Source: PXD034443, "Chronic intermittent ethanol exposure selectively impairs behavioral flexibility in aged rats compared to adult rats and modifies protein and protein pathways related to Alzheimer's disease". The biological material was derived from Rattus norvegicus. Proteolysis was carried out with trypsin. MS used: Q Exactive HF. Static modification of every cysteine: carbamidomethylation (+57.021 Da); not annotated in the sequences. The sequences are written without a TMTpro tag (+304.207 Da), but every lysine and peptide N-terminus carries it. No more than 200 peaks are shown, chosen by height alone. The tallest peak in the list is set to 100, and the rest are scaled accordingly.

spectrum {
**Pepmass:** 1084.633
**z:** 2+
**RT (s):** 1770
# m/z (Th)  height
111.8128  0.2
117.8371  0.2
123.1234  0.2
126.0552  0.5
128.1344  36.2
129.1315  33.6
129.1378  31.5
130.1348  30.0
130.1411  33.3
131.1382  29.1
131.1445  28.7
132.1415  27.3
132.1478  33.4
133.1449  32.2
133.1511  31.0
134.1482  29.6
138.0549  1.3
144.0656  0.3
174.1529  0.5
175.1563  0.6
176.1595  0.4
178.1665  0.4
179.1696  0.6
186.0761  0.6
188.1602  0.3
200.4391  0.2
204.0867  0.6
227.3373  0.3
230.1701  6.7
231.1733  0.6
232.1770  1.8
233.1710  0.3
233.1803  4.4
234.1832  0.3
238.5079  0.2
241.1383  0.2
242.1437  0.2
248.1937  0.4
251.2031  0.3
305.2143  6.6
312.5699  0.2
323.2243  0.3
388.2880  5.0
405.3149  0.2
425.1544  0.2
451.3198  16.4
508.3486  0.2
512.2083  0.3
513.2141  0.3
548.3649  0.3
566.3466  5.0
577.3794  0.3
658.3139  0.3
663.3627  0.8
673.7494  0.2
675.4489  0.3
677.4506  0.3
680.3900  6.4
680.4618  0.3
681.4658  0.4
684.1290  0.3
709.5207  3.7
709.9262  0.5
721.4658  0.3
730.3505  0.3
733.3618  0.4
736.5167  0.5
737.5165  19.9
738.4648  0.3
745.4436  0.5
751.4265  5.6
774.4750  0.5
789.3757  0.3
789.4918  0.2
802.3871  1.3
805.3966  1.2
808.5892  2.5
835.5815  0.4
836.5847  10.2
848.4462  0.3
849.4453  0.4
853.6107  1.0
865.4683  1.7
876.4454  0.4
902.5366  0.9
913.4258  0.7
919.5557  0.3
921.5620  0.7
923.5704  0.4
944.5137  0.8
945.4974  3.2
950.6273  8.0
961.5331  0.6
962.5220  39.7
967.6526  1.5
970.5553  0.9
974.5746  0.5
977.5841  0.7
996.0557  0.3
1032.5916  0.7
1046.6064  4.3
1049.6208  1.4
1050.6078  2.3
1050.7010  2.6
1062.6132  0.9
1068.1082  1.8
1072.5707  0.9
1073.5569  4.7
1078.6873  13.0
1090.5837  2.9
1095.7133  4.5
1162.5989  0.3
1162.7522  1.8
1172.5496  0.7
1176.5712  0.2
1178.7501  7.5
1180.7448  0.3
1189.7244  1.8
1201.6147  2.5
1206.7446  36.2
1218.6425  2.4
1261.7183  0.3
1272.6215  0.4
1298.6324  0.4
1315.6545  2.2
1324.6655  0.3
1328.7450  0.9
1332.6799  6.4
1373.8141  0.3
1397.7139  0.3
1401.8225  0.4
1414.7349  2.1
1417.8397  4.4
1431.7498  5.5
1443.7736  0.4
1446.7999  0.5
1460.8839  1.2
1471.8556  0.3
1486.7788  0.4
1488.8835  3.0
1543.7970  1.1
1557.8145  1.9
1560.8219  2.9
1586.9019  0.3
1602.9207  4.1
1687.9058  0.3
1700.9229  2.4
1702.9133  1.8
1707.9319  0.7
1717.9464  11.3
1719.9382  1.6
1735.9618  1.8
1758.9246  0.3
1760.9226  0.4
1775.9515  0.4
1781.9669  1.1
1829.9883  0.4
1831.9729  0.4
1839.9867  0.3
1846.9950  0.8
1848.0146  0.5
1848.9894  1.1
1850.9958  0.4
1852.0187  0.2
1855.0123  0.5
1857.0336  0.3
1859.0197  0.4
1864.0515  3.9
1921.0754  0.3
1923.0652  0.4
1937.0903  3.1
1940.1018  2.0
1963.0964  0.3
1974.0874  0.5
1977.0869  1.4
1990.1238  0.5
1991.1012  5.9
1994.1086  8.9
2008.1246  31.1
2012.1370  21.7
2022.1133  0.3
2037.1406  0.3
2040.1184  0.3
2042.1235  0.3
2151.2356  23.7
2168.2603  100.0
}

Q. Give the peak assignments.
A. 451.3198 (y1 +K), 566.3466 (y2 +D), 680.3900 (y3 +N), 751.4265 (y4 +A), 865.4683 (y5 +N), 962.5220 (y6 +P), 1090.5837 (y7 +Q), 1218.6425 (y8 +Q), 1332.6799 (y9 +N), 1431.7498 (y10 +V), 737.5165 (b1 +K), 836.5847 (b2 +V), 950.6273 (b3 +N), 1078.6873 (b4 +Q), 1206.7446 (b5 +Q), 1417.8397 (b7 +PN), 1488.8835 (b8 +A), 1602.9207 (b9 +N), 1717.9464 (b10 +D), 663.3627 (y3-NH3), 848.4462 (y5-NH3), 944.5137 (y6-H2O), 945.4974 (y6-NH3), 1072.5707 (y7-H2O), 1073.5569 (y7-NH3), 1201.6147 (y8-NH3), 1315.6545 (y9-NH3), 1414.7349 (y10-NH3), 1189.7244 (b5-NH3), 1471.8556 (b8-NH3), 1700.9229 (b10-NH3), 709.5207 (a1), 808.5892 (a2), 1178.7501 (a5), 1460.8839 (a8), 2168.2603 (precursor), 512.2083 (internal-PNAND), 305.2143 (cleaved tag), 128.1344 (tag reporter), 129.1315 (tag reporter), 129.1378 (tag reporter), 130.1348 (tag reporter), 130.1411 (tag reporter), 131.1382 (tag reporter), 131.1445 (tag reporter), 132.1415 (tag reporter), 132.1478 (tag reporter), 133.1449 (tag reporter), 133.1511 (tag reporter), 134.1482 (tag reporter)

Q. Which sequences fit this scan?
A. KVNQQPNANDK
How sure: confident, 99%

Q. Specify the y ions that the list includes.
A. y1, y2, y3, y4, y5, y6, y7, y8, y9 and y10.

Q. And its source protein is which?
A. Ubiquitin carboxyl-terminal hydrolase (Usp14, Q5U2N2), residues 381 to 391.